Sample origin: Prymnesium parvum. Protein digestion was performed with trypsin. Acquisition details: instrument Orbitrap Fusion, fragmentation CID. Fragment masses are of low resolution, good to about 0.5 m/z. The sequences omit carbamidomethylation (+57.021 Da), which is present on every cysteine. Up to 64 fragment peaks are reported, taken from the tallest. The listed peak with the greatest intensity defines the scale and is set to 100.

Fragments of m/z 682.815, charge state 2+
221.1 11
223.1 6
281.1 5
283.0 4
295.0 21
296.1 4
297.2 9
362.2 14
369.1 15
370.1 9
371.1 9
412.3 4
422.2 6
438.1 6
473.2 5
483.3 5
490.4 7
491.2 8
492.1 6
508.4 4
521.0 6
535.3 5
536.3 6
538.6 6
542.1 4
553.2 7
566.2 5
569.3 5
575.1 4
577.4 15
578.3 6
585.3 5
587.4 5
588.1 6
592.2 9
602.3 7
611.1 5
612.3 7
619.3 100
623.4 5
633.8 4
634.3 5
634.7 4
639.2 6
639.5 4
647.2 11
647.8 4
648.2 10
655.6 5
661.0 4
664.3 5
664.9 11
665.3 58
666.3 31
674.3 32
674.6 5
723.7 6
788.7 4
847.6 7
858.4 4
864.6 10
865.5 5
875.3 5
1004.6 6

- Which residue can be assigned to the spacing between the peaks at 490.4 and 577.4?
  The gap equals 87.0 and corresponds to serine (S), which has a residue mass of 87.0.

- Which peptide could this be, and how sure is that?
  AEQTASEASGASQK (confidence 99%)

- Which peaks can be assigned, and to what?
  y3 at 362.2, b4-H2O at 412.3, b5-H2O at 483.3, y5 at 490.4, y6 at 577.4, y6 isotope at 578.3, y13++ at 647.2, prec-H2O++ at 674.3, b9-NH3 at 858.4, y9 at 864.6, y9 isotope at 865.5, b9 at 875.3

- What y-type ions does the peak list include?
  y3, y5, y6, y9 and y13.

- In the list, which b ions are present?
  b9.

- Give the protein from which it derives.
  Major facilitator superfamily (MFS) profile domain-containing protein (AB1Y20_000695, A0AB34K7B4), residues 235 to 248.